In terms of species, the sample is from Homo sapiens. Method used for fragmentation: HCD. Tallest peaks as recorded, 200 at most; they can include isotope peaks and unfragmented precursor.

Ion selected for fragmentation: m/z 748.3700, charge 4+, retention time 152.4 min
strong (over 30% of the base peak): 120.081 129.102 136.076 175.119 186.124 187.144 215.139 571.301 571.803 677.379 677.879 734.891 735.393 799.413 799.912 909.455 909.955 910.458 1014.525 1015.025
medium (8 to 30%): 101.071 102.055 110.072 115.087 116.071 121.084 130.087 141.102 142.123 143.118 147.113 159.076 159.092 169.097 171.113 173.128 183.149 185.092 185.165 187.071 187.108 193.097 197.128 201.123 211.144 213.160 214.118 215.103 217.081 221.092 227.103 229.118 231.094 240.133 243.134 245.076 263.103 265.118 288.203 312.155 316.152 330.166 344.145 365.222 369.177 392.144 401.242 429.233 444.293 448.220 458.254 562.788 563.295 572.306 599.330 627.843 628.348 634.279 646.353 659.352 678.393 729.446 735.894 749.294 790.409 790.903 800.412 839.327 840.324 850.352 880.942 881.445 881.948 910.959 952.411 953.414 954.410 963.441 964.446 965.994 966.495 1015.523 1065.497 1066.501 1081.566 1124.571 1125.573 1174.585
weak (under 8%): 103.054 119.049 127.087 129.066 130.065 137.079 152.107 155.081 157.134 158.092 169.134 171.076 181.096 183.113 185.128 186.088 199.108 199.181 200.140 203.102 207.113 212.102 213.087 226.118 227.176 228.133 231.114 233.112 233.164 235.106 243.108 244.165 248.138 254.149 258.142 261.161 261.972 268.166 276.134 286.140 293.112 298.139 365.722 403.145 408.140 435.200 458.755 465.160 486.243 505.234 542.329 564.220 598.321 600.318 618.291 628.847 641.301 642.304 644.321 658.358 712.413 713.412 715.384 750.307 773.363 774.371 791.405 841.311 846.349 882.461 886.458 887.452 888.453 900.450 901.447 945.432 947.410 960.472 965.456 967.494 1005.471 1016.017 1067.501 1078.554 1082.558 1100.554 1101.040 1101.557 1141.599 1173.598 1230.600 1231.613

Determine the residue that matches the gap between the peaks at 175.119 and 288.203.
The separation is 113.084, consistent with leucine or isoleucine (L/I) at residue mass 113.084.

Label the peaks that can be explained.
175.119 y1 +R, 288.203 y2 +I, 444.293 y4 +GV, 365.222 y6²⁺ +RE, 458.254 y8²⁺ +AD, 1141.599 y10 +PE, 571.301 y10²⁺, 627.843 y11²⁺ +I, 677.379 y12²⁺ +V, 734.891 y13²⁺ +D, 799.413 y14²⁺ +E, 880.942 y15²⁺ +Y, 909.455 y16²⁺ +G, 965.994 y17²⁺ +L, 1014.525 y18²⁺ +P, 1100.554 y20²⁺ +GD, 215.139 b2 +IT, 330.166 b3 +D, 644.321 b6 +GEK, 963.441 b9 +FGD, 1230.600 b12 +PLG, 158.092 y1-NH3, 712.413 y6-NH3, 1124.571 y10-NH3, 562.788 y10-NH3²⁺, 790.409 y14-H2O²⁺, 900.450 y16-H2O²⁺, 197.128 b2-H2O, 312.155 b3-H2O, 369.177 b4-H2O, 945.432 b9-H2O, 1065.497 b20-NH3²⁺, 187.144 a2, 143.118 int LG-CO, 159.076 int GE-CO, 171.113 int LG, 183.149 int PL-CO, 185.092 int DP-CO, 185.165 int VI-CO, 187.071 int GE, 187.108 int DV-CO, 193.097 int GY-CO, 199.108 int PE-CO, 211.144 int PL, 213.087 int DP, 213.160 int VI, 215.103 int DV, 217.081 int TD, 221.092 int GY, 227.103 int PE, 245.076 int ED, 265.118 int YE-CO, 268.166 int PLG, 286.140 int EGV, 293.112 int YE, 298.139 int PEA, 344.145 int EDV, 403.145 int TDGE, 408.140 int YED, 448.220 int KFGD, 465.160 int GYED, 102.055 imm. E, 120.081 imm. F, 136.076 imm. Y, 121.084 imm. F+i, 137.079 imm. Y+i, 365.722 y6²⁺+i, 458.755 y8²⁺+i, 571.803 y10²⁺+i, 572.306 y10²⁺+2i, 628.348 y11²⁺+i, 628.847 y11²⁺+2i, 677.879 y12²⁺+i, 735.393 y13²⁺+i, 735.894 y13²⁺+2i, 790.903 y14-H2O²⁺+i, 791.405 y14-H2O²⁺+2i, 799.912 y14²⁺+i, 800.412 y14²⁺+2i, 881.445 y15²⁺+i, 881.948 y15²⁺+2i, 909.955 y16²⁺+i, 910.458 y16²⁺+2i, 910.959 y16²⁺+3i, 964.446 b9+i, 965.456 b9+2i, 966.495 y17²⁺+i, 1015.025 y18²⁺+i, 1015.523 y18²⁺+2i, 1016.017 y18²⁺+3i, 1125.573 y10-NH3+i, 1231.613 b12+i

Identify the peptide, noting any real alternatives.
- ITDGEKFGDPLGYEDVIPEADREGVIR (90%)

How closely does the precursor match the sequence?
We calculate m/z 748.3740, so the error is -5.3 ppm.

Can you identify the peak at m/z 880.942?
m/z 880.942 = y15²⁺; the last 15 residues (YEDVIPEADREGVIR), charge 2+.

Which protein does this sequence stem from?
Integrin alpha-M (ITGAM, P11215), residues 256 to 282.